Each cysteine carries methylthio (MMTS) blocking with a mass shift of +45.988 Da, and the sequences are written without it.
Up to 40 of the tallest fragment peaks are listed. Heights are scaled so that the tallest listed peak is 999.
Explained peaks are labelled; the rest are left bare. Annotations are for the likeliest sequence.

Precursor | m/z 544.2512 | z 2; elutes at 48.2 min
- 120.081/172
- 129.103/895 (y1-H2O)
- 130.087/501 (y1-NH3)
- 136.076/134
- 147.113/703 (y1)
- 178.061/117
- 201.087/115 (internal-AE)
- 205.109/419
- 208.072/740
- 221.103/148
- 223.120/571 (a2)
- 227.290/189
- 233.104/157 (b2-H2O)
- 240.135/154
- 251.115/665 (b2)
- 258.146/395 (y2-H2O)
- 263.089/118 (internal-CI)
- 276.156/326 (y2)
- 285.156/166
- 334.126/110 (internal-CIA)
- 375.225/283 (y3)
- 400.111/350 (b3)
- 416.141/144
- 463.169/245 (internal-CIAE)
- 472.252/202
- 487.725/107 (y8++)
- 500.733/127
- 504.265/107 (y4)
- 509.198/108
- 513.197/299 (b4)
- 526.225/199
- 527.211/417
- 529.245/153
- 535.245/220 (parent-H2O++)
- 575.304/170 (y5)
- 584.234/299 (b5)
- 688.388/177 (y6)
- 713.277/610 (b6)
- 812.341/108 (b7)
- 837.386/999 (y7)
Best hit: [Delta:H(2)C(2)]-SHCIAEVEK - probable
PTMs: an acetaldehyde adduct on the N-terminus; Precursor mass error: +3.7 ppm; Protein match: Albumin (ALB, P02769); Protein positions: 310-318; Organism: Bos taurus; Neutral mass: 1086.488 Da; Order not shown by the fragments: none

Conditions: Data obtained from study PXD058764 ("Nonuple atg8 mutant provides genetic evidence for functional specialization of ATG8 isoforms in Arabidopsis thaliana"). Biological source: Arabidopsis thaliana. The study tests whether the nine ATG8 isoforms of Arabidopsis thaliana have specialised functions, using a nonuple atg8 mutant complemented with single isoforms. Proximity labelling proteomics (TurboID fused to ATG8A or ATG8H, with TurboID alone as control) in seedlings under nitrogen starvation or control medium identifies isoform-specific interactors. The sample: strain: Col-0; material: seedlings, 7-day-old; extract: streptavidin pull-down of biotinylated proteins, on-bead trypsin digest. The peptides result from digestion with trypsin. Peptides were fragmented with HCD and the spectra were recorded on Orbitrap Exploris 480.